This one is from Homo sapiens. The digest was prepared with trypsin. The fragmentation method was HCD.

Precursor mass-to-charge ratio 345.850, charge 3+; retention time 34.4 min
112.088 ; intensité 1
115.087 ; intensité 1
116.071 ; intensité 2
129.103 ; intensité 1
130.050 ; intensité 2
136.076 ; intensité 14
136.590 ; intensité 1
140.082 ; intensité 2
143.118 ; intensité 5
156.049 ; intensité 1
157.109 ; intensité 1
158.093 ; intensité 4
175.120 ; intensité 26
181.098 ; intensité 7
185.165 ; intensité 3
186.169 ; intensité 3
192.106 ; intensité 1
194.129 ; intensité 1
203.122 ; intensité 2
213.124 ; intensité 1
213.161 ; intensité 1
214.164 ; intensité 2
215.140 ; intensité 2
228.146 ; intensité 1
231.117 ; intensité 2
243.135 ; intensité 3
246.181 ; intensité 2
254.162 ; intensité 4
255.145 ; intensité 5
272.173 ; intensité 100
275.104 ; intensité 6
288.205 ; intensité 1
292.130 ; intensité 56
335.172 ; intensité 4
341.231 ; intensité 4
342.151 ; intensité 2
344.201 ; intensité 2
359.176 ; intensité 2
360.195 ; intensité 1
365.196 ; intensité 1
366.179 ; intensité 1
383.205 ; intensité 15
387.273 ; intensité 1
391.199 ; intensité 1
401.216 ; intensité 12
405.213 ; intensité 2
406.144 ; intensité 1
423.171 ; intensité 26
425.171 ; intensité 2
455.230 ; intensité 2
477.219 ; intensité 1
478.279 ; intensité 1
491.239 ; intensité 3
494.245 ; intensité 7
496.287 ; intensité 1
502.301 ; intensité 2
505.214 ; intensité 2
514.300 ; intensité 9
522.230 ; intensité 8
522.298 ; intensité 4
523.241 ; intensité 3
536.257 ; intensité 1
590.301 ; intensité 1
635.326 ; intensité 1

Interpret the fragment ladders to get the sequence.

Given a precursor m/z of 345.850 and a charge of 3+, the neutral mass equals 1034.528 Da.

Take water plus a proton (19.018) as the start and read the y series from the C-terminus:
y1 175.120: +156.102 = R
y2 272.173: +97.053 = P
y3 401.216: +129.043 = E
y4 514.300: +113.084 = L/I
Final y -> MH+: 521.24 = an unassigned stretch

b ladder from the N-terminus, baseline proton = 1.007:
b2 292.130: +291.123 = a gap that fits Q + Y (order open)
b3 423.171: +131.041 = M
b5 635.326: +212.155 = a gap that fits L/I + V (order open)
How far from the last b ion to MH+ minus water? 382.20 = an unassigned stretch

Given the precursor mass, the b ion at 423.171 and the y ion at 514.300 break bonds that are 99.07 apart: V

Putting the steps together: {291.123}MVLEPR. This is not a full sequence. L stands for leucine or isoleucine, which have the same mass.

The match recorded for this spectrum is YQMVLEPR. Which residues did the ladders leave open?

YQ weighs 291.122, for the gap of 291.123.
The whole peptide comes to 1034.522 Da, against 1034.528 measured.

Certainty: 99%
Fragment ions: 112.088 (Imm-R-NH3) | 136.076 (Imm-Y) | 136.590 (y2++) | 157.109 (y1-H2O) | 158.093 (y1-NH3) | 175.120 (y1) | 185.165 (int(VL-CO)) | 192.106 (y3-H2O++) | 203.122 (int(MV-CO)) | 213.161 (int(VL)) | 215.140 (int(LE-CO)) | 231.117 (int(MV)) | 243.135 (int(LE)) | 254.162 (y2-H2O) | 255.145 (y2-NH3) | 272.173 (y2) | 275.104 (b2-NH3) | 292.130 (b2) | 344.201 (int(MVL)) | 359.176 (int(QMV)) | 383.205 (y3-H2O) | 401.216 (y3) | 406.144 (b3-NH3) | 423.171 (b3) | 496.287 (y4-H2O) | 505.214 (b4-NH3) | 514.300 (y4) | 635.326 (b5)